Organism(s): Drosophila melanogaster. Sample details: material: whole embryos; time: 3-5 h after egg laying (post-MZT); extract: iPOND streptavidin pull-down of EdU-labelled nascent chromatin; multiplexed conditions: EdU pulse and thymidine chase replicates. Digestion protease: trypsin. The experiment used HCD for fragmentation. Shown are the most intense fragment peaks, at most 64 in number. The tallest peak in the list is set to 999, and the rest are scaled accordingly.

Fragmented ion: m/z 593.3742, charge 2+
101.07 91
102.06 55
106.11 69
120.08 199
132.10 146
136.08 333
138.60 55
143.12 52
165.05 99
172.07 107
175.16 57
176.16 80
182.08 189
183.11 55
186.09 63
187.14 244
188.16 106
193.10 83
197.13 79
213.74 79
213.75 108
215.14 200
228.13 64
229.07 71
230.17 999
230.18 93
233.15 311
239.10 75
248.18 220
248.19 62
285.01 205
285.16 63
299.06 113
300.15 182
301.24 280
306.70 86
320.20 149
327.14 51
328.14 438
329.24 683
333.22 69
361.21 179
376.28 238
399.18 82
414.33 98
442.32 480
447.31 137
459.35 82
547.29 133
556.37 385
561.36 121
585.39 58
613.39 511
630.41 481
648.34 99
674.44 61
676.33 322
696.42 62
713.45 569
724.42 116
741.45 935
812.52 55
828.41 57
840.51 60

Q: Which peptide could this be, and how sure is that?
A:
- [TMT6plex]-VLNGQVITL - 99%

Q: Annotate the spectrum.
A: imm Q (101.07) | y1 (132.10) | y2-18 (215.14) | cleaved tag (230.17) | y2 (233.15) | internal-LNG (285.16) | a1 (301.24) | b1 (329.24) | a2 (414.33) | b2 (442.32) | b3 (556.37) | a4 (585.39) | b4 (613.39) | a5 (713.45) | b5-17 (724.42) | b5 (741.45) | a6 (812.52) | b6 (840.51)

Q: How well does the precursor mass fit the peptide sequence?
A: Referenced to the computed m/z of 593.3739, the error is +0.6 ppm.

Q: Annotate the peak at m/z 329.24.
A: mz=329.24; ion=b1; description=the first residue (V), charge 1+

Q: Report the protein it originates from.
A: Cleavage and polyadenylation specificity factor subunit 1 (Cpsf160, Q9V726), residues 668 to 676.

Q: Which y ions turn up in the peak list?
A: y1 and y2.